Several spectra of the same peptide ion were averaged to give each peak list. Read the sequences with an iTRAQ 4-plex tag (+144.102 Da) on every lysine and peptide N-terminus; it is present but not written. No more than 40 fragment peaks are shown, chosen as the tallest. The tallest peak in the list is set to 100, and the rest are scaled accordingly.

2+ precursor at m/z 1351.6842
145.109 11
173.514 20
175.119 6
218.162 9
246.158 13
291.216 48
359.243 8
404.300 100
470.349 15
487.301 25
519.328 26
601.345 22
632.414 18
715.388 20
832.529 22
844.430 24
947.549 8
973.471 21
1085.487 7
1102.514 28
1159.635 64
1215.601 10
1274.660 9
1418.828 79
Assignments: 145.109 = cleaved tag; 218.162 = a1; 246.158 = b1; 291.216 = y1; 359.243 = b2; 404.300 = y2; 487.301 = b3; 519.328 = y3; 601.345 = b4; 632.414 = y4; 715.388 = b5; 832.529 = y6; 844.430 = b6; 947.549 = y7; 973.471 = b7; 1085.487 = b8-17; 1102.514 = b8; 1159.635 = y9; 1215.601 = b9; 1274.660 = y10
Top candidate: TLQNNEEEINVDPDDSILDLK
Confidence: 99%
Close rivals: none found
Molecular formula: C109[13C]6H188N28[15N]2O44
Calculated mass: 2701.3538 Da
Explained intensity: 80%
Cleavages seen: 17 of 20

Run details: Source species: Plasmodium falciparum. Precursor fragmentation: HCD.